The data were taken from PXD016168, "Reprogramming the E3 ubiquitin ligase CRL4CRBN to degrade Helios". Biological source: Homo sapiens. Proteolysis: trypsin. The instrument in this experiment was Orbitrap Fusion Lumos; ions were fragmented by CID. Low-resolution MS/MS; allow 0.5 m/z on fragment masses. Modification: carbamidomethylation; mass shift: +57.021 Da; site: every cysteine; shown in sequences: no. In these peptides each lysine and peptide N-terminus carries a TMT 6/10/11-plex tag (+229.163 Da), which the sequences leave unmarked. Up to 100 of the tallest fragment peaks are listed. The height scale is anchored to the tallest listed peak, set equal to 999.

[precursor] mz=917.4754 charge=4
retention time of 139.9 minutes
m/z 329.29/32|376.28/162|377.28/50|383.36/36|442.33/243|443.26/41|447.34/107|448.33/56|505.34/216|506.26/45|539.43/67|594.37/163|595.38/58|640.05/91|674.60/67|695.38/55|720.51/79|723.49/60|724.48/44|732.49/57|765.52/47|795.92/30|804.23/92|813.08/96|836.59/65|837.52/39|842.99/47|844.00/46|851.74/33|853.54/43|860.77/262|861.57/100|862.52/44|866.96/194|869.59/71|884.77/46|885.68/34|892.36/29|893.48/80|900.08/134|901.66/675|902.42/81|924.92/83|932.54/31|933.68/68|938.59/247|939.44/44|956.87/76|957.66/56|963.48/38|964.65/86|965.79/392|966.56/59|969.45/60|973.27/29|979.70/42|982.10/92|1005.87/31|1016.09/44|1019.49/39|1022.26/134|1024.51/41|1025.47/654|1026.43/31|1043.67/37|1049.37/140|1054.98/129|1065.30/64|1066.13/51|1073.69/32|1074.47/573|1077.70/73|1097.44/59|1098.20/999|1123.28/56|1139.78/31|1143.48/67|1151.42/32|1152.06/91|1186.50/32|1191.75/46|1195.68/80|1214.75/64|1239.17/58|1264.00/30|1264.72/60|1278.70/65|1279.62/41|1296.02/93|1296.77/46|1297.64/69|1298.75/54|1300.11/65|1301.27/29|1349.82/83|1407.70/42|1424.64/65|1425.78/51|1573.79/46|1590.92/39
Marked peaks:
- y1, 376.28
- y2, 505.34
- y4, 732.49
- y6, 932.54
- y10^2+, 695.38
- y14^2+, 901.66
- y15^2+, 965.79
- y16^2+, 1022.26
- y19^2+, 1152.06
- y22^2+, 1296.02
- b1, 329.29
- b2, 442.33
- b3, 539.43
- b5, 765.52
- b6, 836.59
- b7, 964.65
- b8, 1077.70
- b9, 1191.75
- b10, 1278.70
- b10^2+, 640.05
- b14^2+, 813.08
- b15^2+, 869.59
- b17^2+, 982.10
- b18^2+, 1025.47
- b15-H2O^2+, 860.77
- y1 isotope, 377.28
- b2 isotope, 443.26
- y2 isotope, 506.26
- b6 isotope, 837.52
- b10 isotope, 1279.62
ID: VLPPEAQLNSSGDSIQPSEVNQNTAENIEK - firm, 99%
PTMs: only the fixed ones; Calculated monoisotopic mass: 3665.8790 Da; Backbone bonds with an ion: 20 of 29; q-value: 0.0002; From protein: Zinc finger protein 292 (ZNF292, O60281); Position in protein: 838-867; Species: Homo sapiens; Residues the ladder does not order: P4-E5, G12-S14, E19-V20, N21-T24, A25-E26, N27-I28